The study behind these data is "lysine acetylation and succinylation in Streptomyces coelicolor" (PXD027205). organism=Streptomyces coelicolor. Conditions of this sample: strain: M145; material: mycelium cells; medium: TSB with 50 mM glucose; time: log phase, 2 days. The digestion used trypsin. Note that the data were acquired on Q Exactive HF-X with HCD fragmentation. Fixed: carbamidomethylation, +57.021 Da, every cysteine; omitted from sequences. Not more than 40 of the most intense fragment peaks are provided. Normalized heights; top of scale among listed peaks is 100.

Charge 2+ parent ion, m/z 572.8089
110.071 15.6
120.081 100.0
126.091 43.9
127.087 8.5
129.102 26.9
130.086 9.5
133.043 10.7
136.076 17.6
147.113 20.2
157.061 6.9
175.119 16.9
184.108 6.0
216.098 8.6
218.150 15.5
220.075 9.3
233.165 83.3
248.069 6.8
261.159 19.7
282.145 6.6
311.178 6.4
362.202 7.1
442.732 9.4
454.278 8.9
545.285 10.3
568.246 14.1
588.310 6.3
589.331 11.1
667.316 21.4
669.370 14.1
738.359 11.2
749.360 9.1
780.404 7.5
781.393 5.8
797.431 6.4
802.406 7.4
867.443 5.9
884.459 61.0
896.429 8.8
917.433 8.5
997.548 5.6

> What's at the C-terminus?
K, that is, lysine.

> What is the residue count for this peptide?
The peptide is 10 residues long.

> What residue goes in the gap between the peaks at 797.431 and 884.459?
Here the gap is 87.028, a match for serine (S) with its residue mass of 87.032.

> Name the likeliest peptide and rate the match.
* FLSQNTHVAK [near certain, 99%]

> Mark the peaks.
imm. F 120.081; a2 233.165; y8 884.459; y1-H2O 129.102; y1 147.113; b2 261.159; imm. H 110.071; y2 218.150; y6 669.370; y1-NH3 130.086; y8++ 442.732; y4 454.278; internal SQ 216.098; y7-NH3 780.404; y7 797.431; y9 997.548

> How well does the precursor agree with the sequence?
The theoretical value, m/z 572.8091, yields a relative error of -0.4 ppm.

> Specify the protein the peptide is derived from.
ATP synthase subunit beta (atpD, P0A300), residues 415 to 424.

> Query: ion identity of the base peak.
The ion imm. F accounts for m/z 120.081: the immonium ion of phenylalanine.

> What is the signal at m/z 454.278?
The peak at m/z 454.278 is the ion y4, which here means the last 4 residues (HVAK), charge 1+.